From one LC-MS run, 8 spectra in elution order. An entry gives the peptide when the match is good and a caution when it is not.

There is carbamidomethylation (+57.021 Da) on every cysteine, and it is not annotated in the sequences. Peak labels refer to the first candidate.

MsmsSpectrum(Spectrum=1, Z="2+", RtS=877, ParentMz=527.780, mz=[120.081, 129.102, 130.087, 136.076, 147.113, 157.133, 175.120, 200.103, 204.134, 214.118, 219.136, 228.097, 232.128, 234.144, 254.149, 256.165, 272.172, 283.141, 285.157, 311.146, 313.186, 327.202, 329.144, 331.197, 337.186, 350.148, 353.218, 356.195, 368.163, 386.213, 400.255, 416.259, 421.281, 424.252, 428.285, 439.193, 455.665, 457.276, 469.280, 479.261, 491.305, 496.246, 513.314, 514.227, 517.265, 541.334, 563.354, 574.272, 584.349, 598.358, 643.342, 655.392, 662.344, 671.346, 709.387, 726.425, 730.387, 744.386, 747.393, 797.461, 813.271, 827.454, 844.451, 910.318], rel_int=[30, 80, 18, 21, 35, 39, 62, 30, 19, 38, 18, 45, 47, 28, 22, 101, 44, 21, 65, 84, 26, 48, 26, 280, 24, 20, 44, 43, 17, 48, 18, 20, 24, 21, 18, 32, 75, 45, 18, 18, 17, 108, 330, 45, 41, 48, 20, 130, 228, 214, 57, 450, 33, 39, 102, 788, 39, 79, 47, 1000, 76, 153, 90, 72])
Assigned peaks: [(147.11, "y1"), (234.14, "y2"), (331.20, "y3"), (541.33, "y5"), (598.36, "y6"), (827.45, "y8"), (228.10, "b3"), (329.14, "b4"), (514.23, "b6"), (129.10, "y1-H2O"), (130.09, "y1-NH3"), (313.19, "y3-H2O"), (709.39, "y7-NH3"), (439.19, "b5-H2O"), (200.10, "a3"), (283.14, "QGP internal")]
Shortlist: {"(+27.99)-AGATQGPLPSK": "80%", "something else": "20%"}
Precursor neutral mass: 1053.545 Da

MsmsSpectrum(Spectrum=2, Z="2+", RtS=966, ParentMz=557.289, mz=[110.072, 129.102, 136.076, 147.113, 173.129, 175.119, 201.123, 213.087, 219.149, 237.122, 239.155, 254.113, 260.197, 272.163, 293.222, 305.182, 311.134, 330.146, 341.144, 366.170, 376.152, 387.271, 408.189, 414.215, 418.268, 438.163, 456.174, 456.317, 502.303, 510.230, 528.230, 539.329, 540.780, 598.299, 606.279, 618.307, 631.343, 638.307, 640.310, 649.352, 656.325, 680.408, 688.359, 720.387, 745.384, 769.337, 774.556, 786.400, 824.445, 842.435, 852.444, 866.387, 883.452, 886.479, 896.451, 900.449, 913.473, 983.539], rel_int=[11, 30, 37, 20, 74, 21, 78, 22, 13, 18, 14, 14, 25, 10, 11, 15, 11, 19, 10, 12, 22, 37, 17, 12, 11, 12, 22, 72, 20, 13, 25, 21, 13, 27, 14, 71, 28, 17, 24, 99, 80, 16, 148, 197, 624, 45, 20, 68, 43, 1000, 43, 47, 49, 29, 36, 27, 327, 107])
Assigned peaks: [(147.11, "y1"), (688.36, "y6"), (745.38, "y7"), (842.44, "y8"), (913.47, "y9"), (129.10, "y1-H2O"), (896.45, "y9-NH3")]
Shortlist: {"TPAPGESVEPK with an M+2 precursor": "95%"}
Explained intensity: 55%
Bonds covered: 5 of 10
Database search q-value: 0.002
Precursor neutral mass: 1112.563 Da (M+2 peak)

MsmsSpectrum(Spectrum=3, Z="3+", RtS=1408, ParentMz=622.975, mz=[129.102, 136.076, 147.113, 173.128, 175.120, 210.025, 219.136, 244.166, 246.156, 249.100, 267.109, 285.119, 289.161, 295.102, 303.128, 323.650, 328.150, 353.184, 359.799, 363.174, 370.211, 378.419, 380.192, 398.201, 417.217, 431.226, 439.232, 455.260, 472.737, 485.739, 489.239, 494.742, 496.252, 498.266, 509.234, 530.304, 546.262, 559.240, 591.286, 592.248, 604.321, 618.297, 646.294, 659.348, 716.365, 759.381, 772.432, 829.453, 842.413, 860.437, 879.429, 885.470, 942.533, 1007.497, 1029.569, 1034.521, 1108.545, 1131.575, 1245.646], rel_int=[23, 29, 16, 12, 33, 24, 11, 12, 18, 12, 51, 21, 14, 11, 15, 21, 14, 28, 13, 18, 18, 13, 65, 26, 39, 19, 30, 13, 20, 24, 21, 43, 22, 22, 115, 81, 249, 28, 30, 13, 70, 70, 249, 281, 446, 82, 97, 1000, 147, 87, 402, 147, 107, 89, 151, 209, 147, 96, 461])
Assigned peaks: [(175.12, "y1"), (246.16, "y2"), (489.24, "y4"), (546.26, "y5"), (659.35, "y6"), (716.37, "y7"), (879.43, "y8"), (1007.50, "y9"), (1108.55, "y10"), (267.11, "b2"), (380.19, "b3"), (509.23, "b4"), (646.29, "b5"), (323.65, "b5^2"), (759.38, "b6"), (860.44, "b7"), (494.74, "b8^2"), (249.10, "b2-H2O"), (842.41, "b7-H2O"), (485.74, "b8-H2O^2"), (618.30, "a5"), (136.08, "imm(Y)")]
Shortlist: {"(+27.99)-THIEHITQYGIGNEAR": "90%"}
Explained intensity: 48%
Bonds covered: 13 of 15
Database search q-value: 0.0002
Precursor neutral mass: 1865.903 Da

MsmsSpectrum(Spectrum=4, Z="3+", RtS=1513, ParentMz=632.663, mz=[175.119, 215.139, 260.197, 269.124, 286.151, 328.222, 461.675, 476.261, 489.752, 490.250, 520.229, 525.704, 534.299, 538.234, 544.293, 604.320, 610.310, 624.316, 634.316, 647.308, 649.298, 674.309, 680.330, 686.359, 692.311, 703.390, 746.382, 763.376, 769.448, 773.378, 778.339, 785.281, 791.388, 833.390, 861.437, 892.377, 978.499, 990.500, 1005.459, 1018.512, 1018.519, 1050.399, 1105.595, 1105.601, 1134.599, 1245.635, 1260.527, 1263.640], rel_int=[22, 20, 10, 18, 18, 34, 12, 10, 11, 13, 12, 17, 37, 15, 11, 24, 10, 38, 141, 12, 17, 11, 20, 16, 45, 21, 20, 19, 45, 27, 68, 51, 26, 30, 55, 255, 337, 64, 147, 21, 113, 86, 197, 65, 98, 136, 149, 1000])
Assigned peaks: [(175.12, "y1"), (534.30, "y4"), (476.26, "y8^2"), (1105.60, "y10"), (538.23, "b5"), (692.31, "b7"), (791.39, "b8"), (861.44, "b17^2"), (544.29, "y10-H2O^2"), (520.23, "b5-H2O"), (674.31, "b7-H2O"), (773.38, "b8-H2O")]
Shortlist: {"(+27.99)-HFGPAPGVPGSTTKPYVR": "35%", "something else": "65%"}
Precursor neutral mass: 1894.967 Da

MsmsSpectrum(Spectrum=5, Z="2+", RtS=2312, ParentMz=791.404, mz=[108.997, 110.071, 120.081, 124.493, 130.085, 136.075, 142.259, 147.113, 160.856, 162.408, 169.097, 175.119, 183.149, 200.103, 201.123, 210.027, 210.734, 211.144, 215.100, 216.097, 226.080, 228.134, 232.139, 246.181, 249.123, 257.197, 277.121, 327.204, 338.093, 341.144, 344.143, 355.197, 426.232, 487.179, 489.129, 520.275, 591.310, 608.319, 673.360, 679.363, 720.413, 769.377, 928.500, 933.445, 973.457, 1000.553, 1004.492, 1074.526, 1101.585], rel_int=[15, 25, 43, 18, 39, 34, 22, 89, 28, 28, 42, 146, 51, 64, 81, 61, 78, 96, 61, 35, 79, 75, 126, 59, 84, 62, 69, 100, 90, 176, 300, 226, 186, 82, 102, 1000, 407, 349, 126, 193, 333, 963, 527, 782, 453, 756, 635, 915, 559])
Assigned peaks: [(147.11, "y1"), (246.18, "y2"), (720.41, "y7"), (928.50, "y9"), (341.14, "b3"), (933.45, "b9"), (1004.49, "b10"), (130.09, "y1-NH3"), (226.08, "b2-H2O"), (216.10, "a2"), (110.07, "imm(H)"), (120.08, "imm(F)")]
Shortlist: {"(+27.99)-SQPLEAHAAAFANVK": "90%"}
Explained intensity: 26%
Bonds covered: 7 of 14
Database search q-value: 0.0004
Precursor neutral mass: 1580.793 Da

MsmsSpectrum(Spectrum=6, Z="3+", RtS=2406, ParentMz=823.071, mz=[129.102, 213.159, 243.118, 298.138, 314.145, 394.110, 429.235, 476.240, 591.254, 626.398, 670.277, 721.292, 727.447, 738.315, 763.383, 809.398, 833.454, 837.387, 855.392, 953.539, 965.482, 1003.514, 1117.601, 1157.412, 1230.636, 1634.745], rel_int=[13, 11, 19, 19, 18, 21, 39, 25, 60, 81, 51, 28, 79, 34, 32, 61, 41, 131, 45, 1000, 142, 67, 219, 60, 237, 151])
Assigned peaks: [(476.24, "y4"), (833.45, "y7"), (591.25, "b4"), (738.32, "b5"), (837.39, "b6"), (965.48, "b7"), (1634.75, "b14"), (129.10, "y1-H2O"), (721.29, "b5-NH3"), (809.40, "a6"), (314.15, "ANQ internal")]
Shortlist: {"(+27.99)-RYQDFVKPGSANQDPIFTNNK": "40%", "something else": "60%"}
Precursor neutral mass: 2466.191 Da

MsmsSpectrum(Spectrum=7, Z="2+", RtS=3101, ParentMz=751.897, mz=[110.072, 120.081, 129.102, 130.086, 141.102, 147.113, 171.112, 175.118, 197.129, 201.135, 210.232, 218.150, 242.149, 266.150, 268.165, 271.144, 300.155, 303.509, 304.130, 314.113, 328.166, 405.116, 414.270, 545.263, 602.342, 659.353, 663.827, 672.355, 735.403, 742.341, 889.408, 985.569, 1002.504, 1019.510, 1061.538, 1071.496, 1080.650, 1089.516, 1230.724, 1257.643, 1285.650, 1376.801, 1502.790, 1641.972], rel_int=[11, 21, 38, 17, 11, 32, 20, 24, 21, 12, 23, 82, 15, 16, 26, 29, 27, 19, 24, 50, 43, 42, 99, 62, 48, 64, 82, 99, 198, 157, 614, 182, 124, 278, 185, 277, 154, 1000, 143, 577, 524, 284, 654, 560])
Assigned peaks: [(147.11, "y1"), (218.15, "y2"), (414.27, "y4"), (1230.72, "y11"), (742.34, "b6"), (889.41, "b7"), (1002.50, "b8"), (1089.52, "b9"), (545.26, "b9^2"), (1285.65, "b11"), (129.10, "y1-H2O"), (130.09, "y1-NH3"), (1071.50, "b9-H2O"), (1257.64, "a11"), (1502.79, "prec"), (171.11, "VA internal"), (197.13, "PV internal"), (268.17, "PVA internal"), (120.08, "imm(F)")]
Shortlist: {"(+27.99)-EDVRDVFISPVAK": "65%", "something else": "35%"}
Precursor neutral mass: 1501.779 Da

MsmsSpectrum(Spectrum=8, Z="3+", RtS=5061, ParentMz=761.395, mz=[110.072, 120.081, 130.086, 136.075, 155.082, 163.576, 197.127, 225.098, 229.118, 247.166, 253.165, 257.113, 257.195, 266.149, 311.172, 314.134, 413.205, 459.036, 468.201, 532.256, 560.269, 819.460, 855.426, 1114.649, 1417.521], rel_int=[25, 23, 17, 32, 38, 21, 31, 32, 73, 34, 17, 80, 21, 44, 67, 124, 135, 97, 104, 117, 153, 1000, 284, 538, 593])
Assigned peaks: [(819.46, "y7"), (1114.65, "y10"), (257.11, "b2"), (314.13, "b3"), (130.09, "y1-NH3"), (229.12, "a2"), (155.08, "GP internal"), (197.13, "PV internal"), (225.10, "HS internal"), (311.17, "GPGV internal"), (413.21, "PSVE internal"), (560.27, "PSVEF internal"), (110.07, "imm(H)"), (120.08, "imm(F)"), (136.08, "imm(Y)")]
Shortlist: {"(+27.99)-DIGPGVYDVHSPVVPSVEFIK": "35%", "something else": "65%"}
Precursor neutral mass: 2281.163 Da

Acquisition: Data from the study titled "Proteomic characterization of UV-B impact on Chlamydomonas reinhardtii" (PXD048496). Organism: Chlamydomonas reinhardtii. Experimental condition: material: cells, membrane-enriched pellet; treatment: UV-B; time: 16 h; medium: High Salt Medium. Peptides were generated by digestion with trypsin. Instrument | Q Exactive HF.